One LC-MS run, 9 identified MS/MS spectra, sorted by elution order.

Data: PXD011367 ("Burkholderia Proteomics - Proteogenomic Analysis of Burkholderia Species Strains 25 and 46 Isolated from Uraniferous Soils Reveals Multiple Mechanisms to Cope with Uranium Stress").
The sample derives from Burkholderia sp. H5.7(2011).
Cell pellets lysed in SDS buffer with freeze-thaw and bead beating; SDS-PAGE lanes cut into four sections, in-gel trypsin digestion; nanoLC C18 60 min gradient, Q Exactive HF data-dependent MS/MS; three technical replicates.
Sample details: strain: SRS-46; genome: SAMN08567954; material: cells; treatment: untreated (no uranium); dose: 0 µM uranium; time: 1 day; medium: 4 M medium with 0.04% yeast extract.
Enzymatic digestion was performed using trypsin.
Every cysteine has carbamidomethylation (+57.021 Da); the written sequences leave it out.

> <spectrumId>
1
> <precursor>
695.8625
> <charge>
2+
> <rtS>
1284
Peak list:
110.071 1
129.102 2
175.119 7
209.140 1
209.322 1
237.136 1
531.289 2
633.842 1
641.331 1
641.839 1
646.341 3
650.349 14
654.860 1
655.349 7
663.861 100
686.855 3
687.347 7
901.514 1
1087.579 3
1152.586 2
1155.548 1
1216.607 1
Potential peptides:
1. M[Oxidation]RGEIKENLER (prob. 0.90)
Theoretical neutral mass: 1389.7034 Da
Mass error: +5.0 ppm
Precursor neutral mass: 1389.710 Da
Annotated peaks:
175.119 y(1)
531.289 y(4)
901.514 y(7)
1087.579 y(9)
1216.607 b(10)
663.861 parent-CH4SO++
686.855 parent-H2O++
687.347 parent-NH3++

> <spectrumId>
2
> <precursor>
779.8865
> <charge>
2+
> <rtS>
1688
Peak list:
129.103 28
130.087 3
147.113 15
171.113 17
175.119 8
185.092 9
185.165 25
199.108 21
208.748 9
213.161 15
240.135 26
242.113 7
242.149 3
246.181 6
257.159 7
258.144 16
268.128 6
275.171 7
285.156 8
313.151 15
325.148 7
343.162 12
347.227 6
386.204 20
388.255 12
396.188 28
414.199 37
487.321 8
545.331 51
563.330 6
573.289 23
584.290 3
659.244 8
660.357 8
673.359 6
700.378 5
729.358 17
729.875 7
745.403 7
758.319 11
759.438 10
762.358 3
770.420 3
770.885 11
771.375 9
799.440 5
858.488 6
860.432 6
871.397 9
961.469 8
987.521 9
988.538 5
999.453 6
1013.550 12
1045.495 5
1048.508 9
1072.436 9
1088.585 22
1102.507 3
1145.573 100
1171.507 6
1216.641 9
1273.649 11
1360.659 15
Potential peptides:
1. TPSGAPSTDEEVLQK (prob. 0.99)
Theoretical neutral mass: 1557.7522 Da
Mass error: +4.0 ppm
Precursor neutral mass: 1557.758 Da
Annotated peaks:
147.113 y(1)
275.171 y(2)
388.255 y(3)
487.321 y(4)
745.403 y(6)
860.432 y(7)
961.469 y(8)
1048.508 y(9)
1145.573 y(10)
573.289 y(10)++
1273.649 y(12)
1360.659 y(13)
729.358 y(14)++
199.108 b(2)
343.162 b(4)
414.199 b(5)
1072.436 b(11)
1171.507 b(12)
129.103 y(1)-H2O
130.087 y(1)-NH3
257.159 y(2)-H2O
268.128 b(3)-H2O
325.148 b(4)-H2O
396.188 b(5)-H2O
171.113 a(2)
258.144 a(3)
386.204 a(5)
770.885 parent-H2O++
771.375 parent-NH3++
185.092 internal PS
242.113 internal PSG
242.149 internal LQ
313.151 internal PSGA
Likely co-fragmented peptide: VIEKTEVVDPTTVK [z=2] - b(2) 213.161, y(2) 246.181, y(3) 347.227, y(5) 545.331, y(6) 660.357, y(8) 858.488, b(9) 1013.550, y(10) 1088.585

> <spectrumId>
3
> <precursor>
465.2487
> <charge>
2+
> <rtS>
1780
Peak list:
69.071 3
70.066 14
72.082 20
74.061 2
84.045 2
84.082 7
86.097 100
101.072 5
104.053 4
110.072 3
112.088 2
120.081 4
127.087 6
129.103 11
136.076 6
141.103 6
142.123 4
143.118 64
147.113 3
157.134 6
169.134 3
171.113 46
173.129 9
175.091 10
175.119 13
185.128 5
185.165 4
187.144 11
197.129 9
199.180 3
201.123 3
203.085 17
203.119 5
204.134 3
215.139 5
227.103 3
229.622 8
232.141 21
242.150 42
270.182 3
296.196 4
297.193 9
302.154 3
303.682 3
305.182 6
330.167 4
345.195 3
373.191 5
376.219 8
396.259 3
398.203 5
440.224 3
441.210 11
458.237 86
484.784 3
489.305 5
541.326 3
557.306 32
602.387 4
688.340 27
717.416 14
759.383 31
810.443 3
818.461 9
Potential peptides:
1. GLAMVPEGR (prob. 0.99)
Theoretical neutral mass: 928.4800 Da
Mass error: +3.0 ppm
Precursor neutral mass: 928.483 Da
Annotated peaks:
175.119 y(1)
232.141 y(2)
458.237 y(4)
229.622 y(4)++
557.306 y(5)
688.340 y(6)
759.383 y(7)
171.113 b(2)
242.150 b(3)
373.191 b(4)
440.224 y(4)-H2O
441.210 y(4)-NH3
143.118 a(2)
345.195 a(4)
157.134 internal LA-CO
169.134 internal VP-CO
175.091 internal AM-CO
185.128 internal LA
197.129 internal VP
203.085 internal AM
227.103 internal PE
302.154 internal AMV
70.066 P immonium
72.082 V immonium
84.045 E-H2O immonium
86.097 L/I immonium
104.053 M immonium
112.088 R-NH3 immonium

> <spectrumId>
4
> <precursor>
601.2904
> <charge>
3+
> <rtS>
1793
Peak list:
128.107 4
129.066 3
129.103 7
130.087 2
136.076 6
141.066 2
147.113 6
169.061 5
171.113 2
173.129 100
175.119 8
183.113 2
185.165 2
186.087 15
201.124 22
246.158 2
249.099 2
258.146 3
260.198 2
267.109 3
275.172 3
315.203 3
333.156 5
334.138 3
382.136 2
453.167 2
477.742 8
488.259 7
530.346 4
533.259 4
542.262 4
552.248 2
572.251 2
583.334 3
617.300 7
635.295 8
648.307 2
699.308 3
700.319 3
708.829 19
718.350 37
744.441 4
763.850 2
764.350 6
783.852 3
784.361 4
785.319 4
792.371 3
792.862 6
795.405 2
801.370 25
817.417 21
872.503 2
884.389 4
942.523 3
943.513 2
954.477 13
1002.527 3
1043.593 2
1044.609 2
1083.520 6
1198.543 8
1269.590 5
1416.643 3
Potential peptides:
1. SLGQFADEHVTENQAR (prob. 0.99)
Theoretical neutral mass: 1800.8391 Da
Mass error: +5.7 ppm
Protein: Uncharacterized protein (C5615_17875, A0A2S8IQQ5)
Precursor neutral mass: 1800.849 Da
Annotated peaks:
175.119 y(1)
246.158 y(2)
488.259 y(4)
617.300 y(5)
718.350 y(6)
817.417 y(7)
954.477 y(8)
477.742 y(8)++
1083.520 y(9)
542.262 y(9)++
1198.543 y(10)
1269.590 y(11)
635.295 y(11)++
1416.643 y(12)
708.829 y(12)++
801.370 y(14)++
201.124 b(2)
258.146 b(3)
533.259 y(9)-H2O++
700.319 y(12)-NH3++
763.850 y(13)-H2O++
764.350 y(13)-NH3++
792.371 y(14)-H2O++
792.862 y(14)-NH3++
183.113 b(2)-H2O
173.129 a(2)
171.113 internal LG
186.087 internal GQ
249.099 internal EH-H2O
267.109 internal EH
333.156 internal GQF
334.138 internal FAD
382.136 internal DEH

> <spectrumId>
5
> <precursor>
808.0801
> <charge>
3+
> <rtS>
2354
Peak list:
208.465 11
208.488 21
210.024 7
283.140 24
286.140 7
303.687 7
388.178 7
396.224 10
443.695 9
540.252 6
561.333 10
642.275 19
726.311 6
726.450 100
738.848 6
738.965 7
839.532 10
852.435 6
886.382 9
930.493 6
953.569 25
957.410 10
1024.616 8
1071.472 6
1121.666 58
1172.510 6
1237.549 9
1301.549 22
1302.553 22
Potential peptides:
1. GGGRPDM[Oxidation]AQAGGTEPANLPAALAGVK (prob. 0.90)
Theoretical neutral mass: 2421.2071 Da
Mass error: +4.7 ppm
Protein: Alanine--tRNA ligase (alaS, A0AB73G7I2)
Precursor neutral mass: 2421.218 Da
Annotated peaks:
726.450 y(8)
839.532 y(9)
953.569 y(10)
1024.616 y(11)
1121.666 y(12)
561.333 y(12)++
540.252 b(6)
886.382 b(9)
443.695 b(9)++
957.410 b(10)
1071.472 b(12)
1172.510 b(13)
1301.549 b(14)
1237.549 b(14)-CH4SO
642.275 b(14)-H2O++
726.311 b(16)-H2O++
283.140 internal PAN
396.224 internal PANL
1302.553 b(14) isotope

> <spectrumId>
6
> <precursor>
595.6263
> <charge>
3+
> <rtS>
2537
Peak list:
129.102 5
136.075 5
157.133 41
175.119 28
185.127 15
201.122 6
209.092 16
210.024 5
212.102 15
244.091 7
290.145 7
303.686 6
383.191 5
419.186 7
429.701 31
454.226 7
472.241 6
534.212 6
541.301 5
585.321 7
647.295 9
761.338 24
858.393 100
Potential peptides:
1. AIESALDQVPNLDEDR (prob. 0.99)
Theoretical neutral mass: 1783.8588 Da
Mass error: -1.0 ppm
Protein: NAD-glutamate dehydrogenase (CO711_26685, A0ABM6P1C5)
Precursor neutral mass: 1783.857 Da
Annotated peaks:
175.119 y(1)
290.145 y(2)
419.186 y(3)
534.212 y(4)
647.295 y(5)
761.338 y(6)
858.393 y(7)
429.701 y(7)++
185.127 b(2)
472.241 b(5)
585.321 b(6)
383.191 b(4)-H2O
454.226 b(5)-H2O
157.133 a(2)
212.102 internal PN
244.091 internal DQ

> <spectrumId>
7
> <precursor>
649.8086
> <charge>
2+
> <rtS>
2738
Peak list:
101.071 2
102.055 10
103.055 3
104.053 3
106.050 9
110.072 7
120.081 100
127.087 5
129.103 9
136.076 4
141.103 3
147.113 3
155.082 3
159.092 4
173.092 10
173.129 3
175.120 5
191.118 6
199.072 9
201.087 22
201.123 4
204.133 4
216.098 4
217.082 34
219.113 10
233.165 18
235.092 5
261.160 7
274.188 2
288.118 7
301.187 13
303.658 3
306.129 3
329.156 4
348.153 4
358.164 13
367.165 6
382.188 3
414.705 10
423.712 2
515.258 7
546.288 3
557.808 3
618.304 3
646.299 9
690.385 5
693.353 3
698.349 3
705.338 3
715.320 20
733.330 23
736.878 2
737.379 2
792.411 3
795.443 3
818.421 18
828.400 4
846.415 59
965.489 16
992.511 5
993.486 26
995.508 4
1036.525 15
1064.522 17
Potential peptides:
1. RGDSVMSLFAES (prob. 0.99)
Theoretical neutral mass: 1297.5973 Da
Mass error: +4.2 ppm
Precursor neutral mass: 1297.603 Da
Annotated peaks:
106.050 y(1)
235.092 y(2)
306.129 y(3)
329.156 b(3)
515.258 b(5)
646.299 b(6)
733.330 b(7)
367.165 b(7)++
846.415 b(8)
423.712 b(8)++
993.486 b(9)
1064.522 b(10)
217.082 y(2)-H2O
288.118 y(3)-H2O
715.320 b(7)-H2O
358.164 b(7)-H2O++
828.400 b(8)-H2O
414.705 b(8)-H2O++
618.304 a(6)
705.338 a(7)
818.421 a(8)
965.489 a(9)
1036.525 a(10)
173.092 internal AE-CO
173.129 internal SL-CO
191.118 internal FA-CO
201.087 internal AE
201.123 internal SL
219.113 internal FA
348.153 internal FAE
102.055 E immonium
104.053 M immonium
120.081 F immonium
Likely co-fragmented peptide: FLSQPFHVAEVFTGSPGK [z=3] - y(1) 147.113, y(2) 204.133, b(2) 261.160, y(3) 301.187, y(6) 546.288, y(7) 693.353, y(10) 992.511

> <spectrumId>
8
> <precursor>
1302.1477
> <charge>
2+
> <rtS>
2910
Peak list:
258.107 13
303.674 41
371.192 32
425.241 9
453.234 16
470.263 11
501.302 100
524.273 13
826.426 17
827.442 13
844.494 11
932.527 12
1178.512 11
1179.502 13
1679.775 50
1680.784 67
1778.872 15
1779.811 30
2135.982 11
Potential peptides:
1. QELVAEGVVPEEYGGDSPFVPVSAK (prob. 0.90)
Theoretical neutral mass: 2602.2803 Da
Mass error: +0.2 ppm
Precursor neutral mass: 2602.281 Da
Annotated peaks:
501.302 y(5)
844.494 y(8)
258.107 b(2)
371.192 b(3)
470.263 b(4)
826.426 b(8)
453.234 b(4)-NH3
524.273 b(5)-NH3
425.241 internal VVPE

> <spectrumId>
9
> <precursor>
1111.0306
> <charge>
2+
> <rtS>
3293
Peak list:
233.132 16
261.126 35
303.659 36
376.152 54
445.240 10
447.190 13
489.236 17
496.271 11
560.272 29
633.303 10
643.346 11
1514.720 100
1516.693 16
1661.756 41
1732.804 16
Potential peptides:
1. M[Oxidation]LDLAFPDDIAEQLGMNPSK (prob. 0.90)
Theoretical neutral mass: 2220.0443 Da
Mass error: +1.1 ppm
Precursor neutral mass: 2220.047 Da
Annotated peaks:
445.240 y(4)
633.303 y(6)
1514.720 y(14)
1732.804 y(16)
261.126 b(2)
376.152 b(3)
489.236 b(4)
560.272 b(5)
643.346 b(6)-CH4SO
233.132 a(2)